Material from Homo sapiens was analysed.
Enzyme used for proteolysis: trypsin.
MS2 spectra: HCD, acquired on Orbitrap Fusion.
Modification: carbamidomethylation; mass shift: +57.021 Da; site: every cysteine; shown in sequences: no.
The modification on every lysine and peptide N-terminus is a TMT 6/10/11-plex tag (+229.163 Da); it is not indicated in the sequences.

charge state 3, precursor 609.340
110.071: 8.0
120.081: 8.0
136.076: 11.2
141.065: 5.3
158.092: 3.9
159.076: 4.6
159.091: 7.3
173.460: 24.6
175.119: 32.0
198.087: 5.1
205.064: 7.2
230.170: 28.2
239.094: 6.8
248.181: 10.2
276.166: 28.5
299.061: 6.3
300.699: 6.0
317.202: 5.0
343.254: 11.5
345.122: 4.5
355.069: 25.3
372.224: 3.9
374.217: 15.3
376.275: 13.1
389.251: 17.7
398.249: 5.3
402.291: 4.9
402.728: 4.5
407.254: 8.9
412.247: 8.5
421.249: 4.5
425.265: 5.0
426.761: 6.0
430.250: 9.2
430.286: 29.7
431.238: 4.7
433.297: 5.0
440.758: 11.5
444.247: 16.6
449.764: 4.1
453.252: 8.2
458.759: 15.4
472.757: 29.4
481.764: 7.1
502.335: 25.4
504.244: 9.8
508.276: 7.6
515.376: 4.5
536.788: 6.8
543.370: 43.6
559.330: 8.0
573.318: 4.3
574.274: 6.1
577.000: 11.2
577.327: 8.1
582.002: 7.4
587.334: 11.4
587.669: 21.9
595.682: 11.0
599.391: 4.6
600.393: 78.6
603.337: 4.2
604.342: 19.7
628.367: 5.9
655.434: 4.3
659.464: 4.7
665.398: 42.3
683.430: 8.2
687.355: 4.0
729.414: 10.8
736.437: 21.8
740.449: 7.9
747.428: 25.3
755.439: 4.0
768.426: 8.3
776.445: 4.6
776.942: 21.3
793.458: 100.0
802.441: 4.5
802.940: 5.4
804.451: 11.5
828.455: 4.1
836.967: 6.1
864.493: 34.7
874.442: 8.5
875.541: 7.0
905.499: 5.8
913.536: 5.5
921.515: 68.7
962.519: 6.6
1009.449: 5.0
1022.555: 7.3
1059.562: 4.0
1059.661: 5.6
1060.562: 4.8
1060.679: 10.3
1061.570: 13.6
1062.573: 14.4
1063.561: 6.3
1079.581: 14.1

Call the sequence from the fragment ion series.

The precursor at m/z 609.340, charge 3+, has a neutral mass of 1824.998 Da.

Stepping through the y ions from the C-terminus, beginning from water plus a proton (19.018):
y1 175.119: +156.101 = R
y2 276.166: +101.047 = T
y3 389.251: +113.085 = L/I
y4 502.335: +113.084 = L/I
y5 665.398: +163.063 = Y
y6 736.437: +71.039 = A
y7 793.458: +57.021 = G
y8 864.493: +71.035 = A
y9 921.515: +57.022 = G
y10 1022.555: +101.040 = T
y11 1079.581: +57.026 = G
Subtract the last y ion from the whole peptide (MH+): 746.42 = residues left unassigned

b-ion series, N-terminus onward, starting at 1.007 (a proton):
b1 317.202: +316.195 = S with the terminal +229.16
b2 430.286: +113.084 = L/I
b3 543.370: +113.084 = L/I
b4 600.393: +57.023 = G
b5 747.428: +147.035 = M(+15.99)
b6 804.451: +57.023 = G
b7 905.499: +101.048 = T
b8 962.519: +57.020 = G

So the match is SIIGM[Oxidation]GTGAGAYILTR, and its mass works out to 1824.997 Da. Note that the steps do not separate L from I.

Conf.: almost certain, 99%
What each peak is: y1 175.119; y2 276.166; y3 389.251; y4 502.335; y5 665.398; y6 736.437; y7 793.458; y8 864.493; y9 921.515; y10 1022.555; y11 1079.581; b1 317.202; b2 430.286; b3 543.370; b4 600.393; b5 747.428; b6 804.451; b7 905.499; b8 962.519; y1-NH3 158.092; y3-NH3 372.224; y11-H2O 1061.570; b5-CH4SO 683.430; b5-H2O 729.414; b6-CH4SO 740.449; a2 402.291; a3 515.376; precursor-H2O+++ 603.337; internal GT-H2O 141.065; internal GT 159.076; internal GM[Oxidation] 205.064; imm(Y) 136.076; cleaved tag 230.170; y11-H2O iso1 1062.573